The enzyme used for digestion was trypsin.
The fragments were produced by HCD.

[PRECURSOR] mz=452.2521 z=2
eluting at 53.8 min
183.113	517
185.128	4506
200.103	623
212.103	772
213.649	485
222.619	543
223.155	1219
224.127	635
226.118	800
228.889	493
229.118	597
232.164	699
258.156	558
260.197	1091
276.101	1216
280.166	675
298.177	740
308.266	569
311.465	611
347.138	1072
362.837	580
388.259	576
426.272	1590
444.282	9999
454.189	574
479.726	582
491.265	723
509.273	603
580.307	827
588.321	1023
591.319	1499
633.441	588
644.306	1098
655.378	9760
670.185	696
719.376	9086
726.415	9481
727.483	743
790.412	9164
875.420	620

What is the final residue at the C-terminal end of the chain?
Lysine (K).

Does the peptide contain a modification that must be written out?
Yes, the peptide has oxidation on M5.

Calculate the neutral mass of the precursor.
With 1.00728 as the proton mass, (m/z − 1.00728) × 2 = 902.490 Da.

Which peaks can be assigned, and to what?
b2: 185.128
internal AGA: 200.103
y2: 260.197
internal GAM(+15.99): 276.101
internal PSL-H2O: 280.166
internal PSL: 298.177
internal AGAM(+15.99): 347.138
y4-H2O: 426.272
y4: 444.282
b7-CH4SO: 580.307
y5: 591.319
b7: 644.306
y7-CH4SO: 655.378
y7: 719.376
y8-CH4SO: 726.415
y8: 790.412

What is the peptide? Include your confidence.
#1 IAGAM(+15.99)PSLK (confidence 99%)

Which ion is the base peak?
m/z 444.282 is due to y4, that is, the last 4 residues (PSLK), charge 1+.